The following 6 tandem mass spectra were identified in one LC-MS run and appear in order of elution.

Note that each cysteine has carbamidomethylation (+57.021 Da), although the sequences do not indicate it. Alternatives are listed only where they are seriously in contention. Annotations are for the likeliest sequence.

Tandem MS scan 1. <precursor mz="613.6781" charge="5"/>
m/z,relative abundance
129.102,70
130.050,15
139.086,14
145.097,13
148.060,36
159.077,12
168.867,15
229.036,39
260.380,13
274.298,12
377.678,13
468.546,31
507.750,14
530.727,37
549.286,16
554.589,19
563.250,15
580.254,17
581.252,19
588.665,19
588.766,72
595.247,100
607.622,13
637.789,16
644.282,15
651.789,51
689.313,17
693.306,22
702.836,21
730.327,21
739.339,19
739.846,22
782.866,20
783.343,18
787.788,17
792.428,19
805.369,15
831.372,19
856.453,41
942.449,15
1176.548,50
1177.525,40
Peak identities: 130.050 is y1-H2O; 148.060 is y1; 468.546 is b11 3+; 530.727 is b8 2+; 554.589 is y15 3+; 580.254 is y10-NH3 2+; 588.766 is y10 2+; 595.247 is b9 2+; 644.282 is y11-H2O 2+; 651.789 is b10 2+; 689.313 is b5; 693.306 is b11-H2O 2+; 730.327 is y13-H2O 2+; 739.339 is y13 2+; 739.846 is y13 2+ isotope; 782.866 is y14 2+; 831.372 is y15 2+; 1176.548 is y10
Possible sequences:
1. KM(ox)EFHDQQELTPSTAEPSDQKEKESE: 90%
Modifications: oxidation on M2
Chemical formula: C127H198N34O52S
Monoisotopic mass: 3063.3615 Da
Precursor error: -2.4 ppm
Backbone bonds with an ion: 9 of 25
Measured neutral mass: 3063.354 Da
Residues whose order the peaks leave open: K1-H5, D6-Q8, T14-E16, P17-S25

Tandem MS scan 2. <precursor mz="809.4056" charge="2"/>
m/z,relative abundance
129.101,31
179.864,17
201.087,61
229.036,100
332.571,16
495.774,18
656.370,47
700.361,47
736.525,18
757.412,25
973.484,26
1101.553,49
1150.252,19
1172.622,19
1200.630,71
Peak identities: 201.087 is y2-H2O; 656.370 is b7; 700.361 is b14 2+; 757.412 is b8; 973.484 is b10; 1101.553 is b11; 1172.622 is a12; 1200.630 is b12
Possible sequences:
1. KQVGSGVTTDQVQAEA: 90%
Modifications: none
Chemical formula: C66H112N20O27
Monoisotopic mass: 1616.8006 Da
Precursor error: -2.4 ppm
Backbone bonds with an ion: 6 of 15
Measured neutral mass: 1616.797 Da
Residues whose order the peaks leave open: K1-V7, T9-D10, Q13-A14, E15-A16

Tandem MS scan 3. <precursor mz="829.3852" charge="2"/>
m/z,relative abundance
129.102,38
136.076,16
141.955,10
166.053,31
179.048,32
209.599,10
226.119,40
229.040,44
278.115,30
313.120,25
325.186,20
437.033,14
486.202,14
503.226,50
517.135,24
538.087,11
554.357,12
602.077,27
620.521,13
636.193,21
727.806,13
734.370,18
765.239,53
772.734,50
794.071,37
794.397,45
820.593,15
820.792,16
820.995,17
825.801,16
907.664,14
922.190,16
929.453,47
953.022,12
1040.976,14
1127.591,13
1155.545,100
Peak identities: 179.048 is y1; 278.115 is y2; 325.186 is internal PQV; 486.202 is y4-NH3; 503.226 is y4; 929.453 is b9; 1155.545 is b11
Possible sequences:
1. KGLQVGGCEPEPQVC: 90%
Modifications: only the fixed ones
Chemical formula: C68H112N20O24S2
Monoisotopic mass: 1656.7600 Da
Precursor error: -2.5 ppm
Backbone bonds with an ion: 4 of 14
Measured neutral mass: 1656.756 Da
Residues whose order the peaks leave open: K1-E9, P10-E11, P12-Q13

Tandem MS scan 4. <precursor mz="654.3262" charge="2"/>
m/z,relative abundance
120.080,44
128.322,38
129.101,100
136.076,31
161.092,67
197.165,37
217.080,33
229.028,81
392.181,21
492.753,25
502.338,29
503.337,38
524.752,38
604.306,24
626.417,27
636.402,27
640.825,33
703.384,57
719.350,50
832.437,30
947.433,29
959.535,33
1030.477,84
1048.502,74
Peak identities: 161.092 is y2; 524.752 is b10 2+; 604.306 is b6; 703.384 is b7; 832.437 is b8; 947.433 is b9; 1030.477 is b10-H2O; 1048.502 is b10
Possible sequences:
1. KSLGM(ox)AVEDTVAA: 99%
Modifications: oxidation on M5
Chemical formula: C54H94N14O21S
Monoisotopic mass: 1306.6439 Da
Precursor error: -4.6 ppm
Backbone bonds with an ion: 6 of 12
Measured neutral mass: 1306.638 Da
Residues whose order the peaks leave open: K1-A6

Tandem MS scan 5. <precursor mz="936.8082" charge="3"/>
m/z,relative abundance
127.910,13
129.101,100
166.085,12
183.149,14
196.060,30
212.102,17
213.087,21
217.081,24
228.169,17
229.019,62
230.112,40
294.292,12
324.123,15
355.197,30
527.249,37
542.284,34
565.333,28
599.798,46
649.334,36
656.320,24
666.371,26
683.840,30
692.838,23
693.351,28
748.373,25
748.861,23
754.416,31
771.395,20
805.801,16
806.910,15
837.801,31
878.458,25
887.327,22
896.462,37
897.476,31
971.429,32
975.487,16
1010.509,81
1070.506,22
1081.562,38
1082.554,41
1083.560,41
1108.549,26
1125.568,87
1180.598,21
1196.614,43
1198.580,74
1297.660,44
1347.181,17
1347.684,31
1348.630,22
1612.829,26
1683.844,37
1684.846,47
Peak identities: 212.102 is y2-H2O; 213.087 is y2-NH3; 217.081 is internal DT; 228.169 is b2; 230.112 is y2; 355.197 is internal PEK; 527.249 is internal PDTNV; 542.284 is b10 2+; 565.333 is internal PEKPI; 599.798 is b11 2+; 649.334 is b12 2+; 656.320 is y6-H2O; 683.840 is b13-H2O 2+; 692.838 is b13 2+; 748.373 is b14-H2O 2+; 748.861 is b14-NH3 2+; 754.416 is b7; 771.395 is y7; 806.910 is b15 2+; 975.487 is y18-H2O 2+; 1010.509 is y9-H2O; 1083.560 is b10; 1108.549 is y10-NH3; 1125.568 is y10; 1180.598 is b11-H2O; 1196.614 is y11; 1198.580 is b11; 1297.660 is b12; 1347.181 is b25 2+; 1347.684 is b25 2+ isotope; 1612.829 is b15; 1683.844 is b16; 1684.846 is b16 isotope
Possible sequences:
1. KVPDTNVSLEDVSEVAPEKPITTENP: 90%
Modifications: none
Chemical formula: C121H198N30O46
Monoisotopic mass: 2807.4076 Da
Precursor error: -1.7 ppm
Backbone bonds with an ion: 11 of 25
Measured neutral mass: 2807.403 Da
Residues whose order the peaks leave open: K1-V2, P3-V7, S8-E10, E14-V15, P17-K19, P20-E24

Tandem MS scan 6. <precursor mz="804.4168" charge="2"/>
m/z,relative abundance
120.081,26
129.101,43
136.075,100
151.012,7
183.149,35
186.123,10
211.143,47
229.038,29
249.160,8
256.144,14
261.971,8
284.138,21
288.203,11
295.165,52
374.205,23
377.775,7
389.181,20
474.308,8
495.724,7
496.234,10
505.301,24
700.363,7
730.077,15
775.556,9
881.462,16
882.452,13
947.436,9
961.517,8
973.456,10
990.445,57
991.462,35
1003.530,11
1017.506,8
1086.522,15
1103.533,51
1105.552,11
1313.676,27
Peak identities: 120.081 is immonium F; 136.075 is immonium Y; 183.149 is internal IP-CO; 211.143 is internal IP; 295.165 is y2; 374.205 is internal PLY; 495.724 is b8 2+; 505.301 is y4; 990.445 is b8; 1086.522 is b9-NH3; 1103.533 is b9; 1313.676 is b11
Possible sequences:
1. KLFQEDNDIPLYL: 90%
Modifications: none
Chemical formula: C75H114N16O23
Monoisotopic mass: 1606.8243 Da
Precursor error: -3.2 ppm
Backbone bonds with an ion: 3 of 12
Measured neutral mass: 1606.819 Da
Residues whose order the peaks leave open: K1-D8, P10-L11, Y12-L13

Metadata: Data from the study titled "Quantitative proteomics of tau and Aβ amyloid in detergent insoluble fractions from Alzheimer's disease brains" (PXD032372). This one is from Homo sapiens. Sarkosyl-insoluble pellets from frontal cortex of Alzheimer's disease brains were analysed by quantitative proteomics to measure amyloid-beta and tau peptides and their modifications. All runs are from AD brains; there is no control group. Sample conditions: material: frontal cortex; clinical group: Alzheimer's disease. The sample was digested using Lys-N. Instrument and fragmentation method: Orbitrap Eclipse, HCD.